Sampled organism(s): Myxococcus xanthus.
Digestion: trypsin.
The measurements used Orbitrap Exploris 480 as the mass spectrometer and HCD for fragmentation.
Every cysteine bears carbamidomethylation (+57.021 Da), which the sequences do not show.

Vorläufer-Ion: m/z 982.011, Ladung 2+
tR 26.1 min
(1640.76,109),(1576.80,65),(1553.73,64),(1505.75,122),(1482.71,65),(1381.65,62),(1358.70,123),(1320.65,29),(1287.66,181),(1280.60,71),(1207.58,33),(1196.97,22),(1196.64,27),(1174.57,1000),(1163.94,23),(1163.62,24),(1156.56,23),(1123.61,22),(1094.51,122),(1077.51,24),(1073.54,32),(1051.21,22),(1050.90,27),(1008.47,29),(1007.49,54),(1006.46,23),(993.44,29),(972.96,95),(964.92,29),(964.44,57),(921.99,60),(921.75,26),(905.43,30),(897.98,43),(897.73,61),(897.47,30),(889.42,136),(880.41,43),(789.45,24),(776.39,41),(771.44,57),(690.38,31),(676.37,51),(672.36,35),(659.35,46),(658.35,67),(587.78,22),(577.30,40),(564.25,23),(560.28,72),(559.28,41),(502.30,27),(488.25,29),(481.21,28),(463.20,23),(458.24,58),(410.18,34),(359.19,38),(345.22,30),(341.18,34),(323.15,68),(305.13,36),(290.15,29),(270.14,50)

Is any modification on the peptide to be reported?
No, none to report.

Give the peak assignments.
270.14 (b(3)-H2O) | 290.15 (internal AFA) | 345.22 (y(3)) | 359.19 (internal TSVA) | 587.78 (y(11)(2+)) | 658.35 (b(7)-H2O) | 676.37 (b(7)) | 771.44 (b(8)-H2O) | 776.39 (y(7)) | 789.45 (b(8)) | 905.43 (y(8)) | 1077.51 (y(10)) | 1156.56 (y(11)-H2O) | 1174.57 (y(11)) | 1287.66 (y(12)) | 1358.70 (y(13)) | 1505.75 (y(14)) | 1576.80 (y(15))

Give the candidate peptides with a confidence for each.
VTSVAFALPATESTQDAVR
P(correct): 99%
Alternative assignments: none

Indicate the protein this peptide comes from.
Probable cytosol aminopeptidase (pepA, Q1D2K4), residues 108 to 126.

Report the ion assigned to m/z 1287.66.
You are looking at y(12) at m/z 1287.66, which corresponds to the last 12 residues (LPATESTQDAVR), charge 1+.